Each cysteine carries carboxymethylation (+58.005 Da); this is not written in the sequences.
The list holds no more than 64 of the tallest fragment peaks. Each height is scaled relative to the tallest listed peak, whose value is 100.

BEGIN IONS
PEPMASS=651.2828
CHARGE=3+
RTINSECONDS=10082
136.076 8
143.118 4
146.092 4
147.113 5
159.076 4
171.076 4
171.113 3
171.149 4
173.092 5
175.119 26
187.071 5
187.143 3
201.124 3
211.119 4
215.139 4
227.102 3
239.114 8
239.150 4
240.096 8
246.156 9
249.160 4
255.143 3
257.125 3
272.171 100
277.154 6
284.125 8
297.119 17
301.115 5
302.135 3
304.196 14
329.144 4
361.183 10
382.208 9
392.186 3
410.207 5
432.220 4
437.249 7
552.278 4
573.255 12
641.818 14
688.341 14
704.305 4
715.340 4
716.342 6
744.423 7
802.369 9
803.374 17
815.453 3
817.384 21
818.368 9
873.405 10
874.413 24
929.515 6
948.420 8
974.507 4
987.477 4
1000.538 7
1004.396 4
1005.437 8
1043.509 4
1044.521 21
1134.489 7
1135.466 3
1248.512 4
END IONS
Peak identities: 175.119 -> y1 +R | 272.171 -> y2 +P | 573.255 -> y5 +ADD | 704.305 -> y6 +M | 1004.396 -> y9 +GEN | 1135.466 -> y10 +M | 688.341 -> b6 | 817.384 -> b7 +E | 948.420 -> b8 +M | 1005.437 -> b9 +G | 1134.489 -> b10 +E | 1248.512 -> b11 +N | 255.143 -> y2-NH3 | 239.150 -> b2-NH3 | 159.076 -> internal-GE-CO | 187.071 -> internal-GE | 301.115 -> internal-GEN | 136.076 -> Imm-Y
Call: VRGPYDEMGENMADDPR
P(correct): 99%
PTMs: none; Elemental formula: C79H122N24O30S2; Monoisotopic mass: 1950.8200 Da; Mass error: +3.4 ppm; Intensity explained: 43%; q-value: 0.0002; Precursor neutral mass: 1950.827 Da; Order not fixed by the main ion series: V1-D6, A13-D15
Likely interfering peptide: QQGLASYDYVR (2+, m/z 650.32): 257.125 -> b2 | 437.249 -> y3 | 552.278 -> y4 | 715.340 -> y5 | 802.369 -> y6 | 873.405 -> y7 | 1043.509 -> y9

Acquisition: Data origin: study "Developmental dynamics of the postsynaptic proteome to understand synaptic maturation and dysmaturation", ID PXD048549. Species listed for the study: Callithrix jacchus and Mus musculus. Sample conditions: health: normal; time: adult; extract: postsynaptic density fraction. Proteins were cut into peptides with trypsin. The mass spectrometer used was Q Exactive HF-X, with HCD as the fragmentation method.